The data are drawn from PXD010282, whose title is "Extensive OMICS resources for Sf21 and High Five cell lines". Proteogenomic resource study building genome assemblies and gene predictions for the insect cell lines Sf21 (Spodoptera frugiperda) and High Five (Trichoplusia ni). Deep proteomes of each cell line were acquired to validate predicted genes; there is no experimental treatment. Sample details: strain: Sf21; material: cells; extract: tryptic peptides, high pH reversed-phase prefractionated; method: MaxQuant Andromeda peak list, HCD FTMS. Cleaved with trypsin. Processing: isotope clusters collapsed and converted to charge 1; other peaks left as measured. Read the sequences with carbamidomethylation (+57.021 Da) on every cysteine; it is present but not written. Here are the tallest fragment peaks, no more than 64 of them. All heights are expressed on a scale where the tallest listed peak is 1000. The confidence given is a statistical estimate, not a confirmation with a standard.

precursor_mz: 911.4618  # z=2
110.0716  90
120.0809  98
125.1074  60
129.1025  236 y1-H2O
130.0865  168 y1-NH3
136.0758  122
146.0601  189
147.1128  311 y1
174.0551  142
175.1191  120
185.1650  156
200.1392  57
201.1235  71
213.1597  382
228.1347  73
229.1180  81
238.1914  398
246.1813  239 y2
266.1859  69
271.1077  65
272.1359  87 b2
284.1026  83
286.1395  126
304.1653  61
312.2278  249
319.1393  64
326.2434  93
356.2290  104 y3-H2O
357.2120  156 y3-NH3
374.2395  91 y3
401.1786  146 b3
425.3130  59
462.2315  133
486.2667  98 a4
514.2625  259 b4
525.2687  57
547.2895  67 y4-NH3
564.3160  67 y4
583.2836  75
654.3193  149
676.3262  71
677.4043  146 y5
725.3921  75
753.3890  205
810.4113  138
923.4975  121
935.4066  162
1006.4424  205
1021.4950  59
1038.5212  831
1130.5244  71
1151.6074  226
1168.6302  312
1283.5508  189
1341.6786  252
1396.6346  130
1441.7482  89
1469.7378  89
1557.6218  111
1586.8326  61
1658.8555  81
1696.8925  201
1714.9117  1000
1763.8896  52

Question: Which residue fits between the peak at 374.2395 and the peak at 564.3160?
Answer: The spacing of 190.0765 matches tryptophan (W) with oxidation to kynurenine, whose residue mass is 190.0742.

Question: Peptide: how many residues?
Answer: Residue count: 15.

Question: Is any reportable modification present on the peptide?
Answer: Yes. Modification list: oxidation to kynurenine on W12.

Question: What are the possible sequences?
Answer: RDELCSVGLDLW[+3.9949]QVK
Match confidence: 0.90

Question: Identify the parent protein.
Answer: Calreticulin (LOC113502294, A0A7E5WGW4, Trichoplusia ni), residues 308 to 322.

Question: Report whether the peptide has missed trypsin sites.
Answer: Cleavage did not occur after R1; the total is 1.

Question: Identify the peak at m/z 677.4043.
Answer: The peak at m/z 677.4043 is assigned to y5, which represents the last 5 residues (LWQVK), charge 1+.

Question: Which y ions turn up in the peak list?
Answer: y1, y2, y3, y4 and y5.